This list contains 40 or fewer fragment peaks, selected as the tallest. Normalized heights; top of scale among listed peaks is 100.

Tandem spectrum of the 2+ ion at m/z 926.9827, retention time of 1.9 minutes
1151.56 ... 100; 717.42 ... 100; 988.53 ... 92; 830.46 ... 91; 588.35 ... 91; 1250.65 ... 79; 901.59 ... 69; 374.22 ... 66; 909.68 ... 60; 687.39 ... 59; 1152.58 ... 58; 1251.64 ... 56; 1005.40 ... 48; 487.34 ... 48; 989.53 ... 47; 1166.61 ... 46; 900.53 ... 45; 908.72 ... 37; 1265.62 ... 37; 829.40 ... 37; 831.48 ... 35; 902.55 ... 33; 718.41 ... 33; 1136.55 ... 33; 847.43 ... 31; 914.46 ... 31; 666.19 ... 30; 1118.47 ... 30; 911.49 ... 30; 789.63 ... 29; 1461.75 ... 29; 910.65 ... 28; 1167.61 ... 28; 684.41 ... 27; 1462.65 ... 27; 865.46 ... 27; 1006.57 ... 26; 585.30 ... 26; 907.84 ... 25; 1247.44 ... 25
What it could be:
- STAE(me)SIVYSALETLAQR (0.80)
- other (0.20)
Observed mass: 1851.951 Da
Marked peaks: y(10) 1151.56 | y(6) 717.42 | y(9) 988.53 | y(7) 830.46 | y(5) 588.35 | y(11) 1250.65 | y(8) 901.59 | y(3) 374.22 | y(10) isotope 1152.58 | y(11) isotope 1251.64 | y(4) 487.34 | y(9) isotope 989.53 | b(12) 1265.62 | y(7) isotope 831.48 | y(8) isotope 902.55 | y(6) isotope 718.41 | b(11) 1136.55 | b(8)-H2O 847.43 | b(11)-H2O 1118.47 | b(14)-H2O 1461.75 | b(7)-H2O 684.41 | b(14)-H2O isotope 1462.65 | b(8) 865.46 | b(6)-H2O 585.30

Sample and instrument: Cleaved with trypsin. Instrument of acquisition: LTQ Orbitrap Velos. Fragment m/z values are accurate only to about 0.5.